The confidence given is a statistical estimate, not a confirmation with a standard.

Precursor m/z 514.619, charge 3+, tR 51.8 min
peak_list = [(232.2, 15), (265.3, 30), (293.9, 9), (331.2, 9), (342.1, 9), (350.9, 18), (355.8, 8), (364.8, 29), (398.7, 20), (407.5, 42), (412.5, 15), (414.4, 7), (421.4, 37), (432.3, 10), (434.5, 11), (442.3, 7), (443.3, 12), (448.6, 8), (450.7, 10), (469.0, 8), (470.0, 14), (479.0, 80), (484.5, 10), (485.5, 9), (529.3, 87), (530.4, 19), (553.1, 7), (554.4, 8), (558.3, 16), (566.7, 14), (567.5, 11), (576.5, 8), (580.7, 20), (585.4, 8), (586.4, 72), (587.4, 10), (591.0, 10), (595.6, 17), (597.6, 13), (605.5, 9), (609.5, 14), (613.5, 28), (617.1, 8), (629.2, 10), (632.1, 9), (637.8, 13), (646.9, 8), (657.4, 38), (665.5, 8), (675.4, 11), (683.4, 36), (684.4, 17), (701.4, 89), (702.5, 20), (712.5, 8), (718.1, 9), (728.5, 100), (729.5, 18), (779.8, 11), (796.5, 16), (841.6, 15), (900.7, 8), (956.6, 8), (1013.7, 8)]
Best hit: AGSRVSVAIDGPTVGR, probability 99%
PTMs: none; Molecular formula: C64H112N22O22; Monoisotopic mass: 1540.8322 Da; Intensity explained: 70%; Cleavages seen: 9 of 15; Source protein: Probable translation initiation factor IF-2 (infB, A0A8T5C3N7); Position in protein: 533-548; Taxon: Haloferax volcanii; Stretches of unproven order: A1-S6, G15-R16
Annotation: y2 (232.2) | y5^2+ (265.3) | y6^2+ (293.9) | y3 (331.2) | b8-H2O^2+ (355.8) | b8^2+ (364.8) | y8^2+ (407.5) | b9-H2O^2+ (412.5) | y4-H2O (414.4) | b9^2+ (421.4) | y4 (432.3) | y9^2+ or a5 (443.3) | b10-H2O^2+ (470.0) | b10^2+ (479.0) | y5 (529.3) | y5 iso1 (530.4) | b6 (558.3) | y6 (586.4) | y6 iso1 (587.4) | b14-H2O^2+ (646.9) | b7 (657.4) | b15-H2O^2+ (675.4) | y7-H2O (683.4) | y7 (701.4) | y7 iso1 (702.5) | b8 (728.5) | b8 iso1 (729.5) | y8-H2O (796.5) | b9 (841.6) | b10 (956.6) | b11 (1013.7)

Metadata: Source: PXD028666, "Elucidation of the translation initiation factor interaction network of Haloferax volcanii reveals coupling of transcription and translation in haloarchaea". Sample: Haloferax volcanii. Recorded for this sample: material: cytoplasmic extract, nickel affinity eluate; extract: His6-tag co-affinity isolation, tryptic digest. Protease used: trypsin. Measured on LTQ Orbitrap Velos (CID). MS2 resolution: low (0.5 m/z tolerance).